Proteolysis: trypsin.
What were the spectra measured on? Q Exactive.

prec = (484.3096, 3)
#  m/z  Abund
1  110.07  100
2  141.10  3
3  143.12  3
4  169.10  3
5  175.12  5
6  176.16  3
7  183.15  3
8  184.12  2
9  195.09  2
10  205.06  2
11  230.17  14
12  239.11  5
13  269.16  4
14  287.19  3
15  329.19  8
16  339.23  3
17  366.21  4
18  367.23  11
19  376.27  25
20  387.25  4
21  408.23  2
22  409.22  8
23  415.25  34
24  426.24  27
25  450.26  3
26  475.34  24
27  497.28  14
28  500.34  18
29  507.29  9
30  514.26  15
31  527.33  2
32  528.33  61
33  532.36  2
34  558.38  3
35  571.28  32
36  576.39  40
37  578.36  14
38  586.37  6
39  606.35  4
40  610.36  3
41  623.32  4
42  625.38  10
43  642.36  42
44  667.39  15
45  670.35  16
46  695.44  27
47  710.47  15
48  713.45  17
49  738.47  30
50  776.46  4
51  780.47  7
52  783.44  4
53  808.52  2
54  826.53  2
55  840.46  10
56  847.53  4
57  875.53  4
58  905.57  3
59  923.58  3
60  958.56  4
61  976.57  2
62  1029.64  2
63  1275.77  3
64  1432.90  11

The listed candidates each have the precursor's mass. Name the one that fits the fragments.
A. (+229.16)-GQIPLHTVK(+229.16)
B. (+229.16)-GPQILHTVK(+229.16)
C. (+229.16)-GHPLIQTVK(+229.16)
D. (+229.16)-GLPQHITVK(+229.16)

A, i.e. (+229.16)-GQIPLHTVK(+229.16). Matched b and y ion counts: 13 for A, 10 for B, 6 for C and 8 for D.

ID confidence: 99%
Peak labels:
mz,ion
110.07,imm(H)
230.17,cleaved tag
239.11,int. HT
287.19,b1
376.27,y1
387.25,a2
415.25,b2
475.34,y2
500.34,a3
528.33,b3
558.38,y3-H2O
576.39,y3
625.38,b4
695.44,y4-H2O
710.47,a5
713.45,y4
738.47,b5
808.52,y5-H2O
826.53,y5
847.53,a6
875.53,b6
905.57,y6-H2O
923.58,y6
958.56,b7-H2O
976.57,b7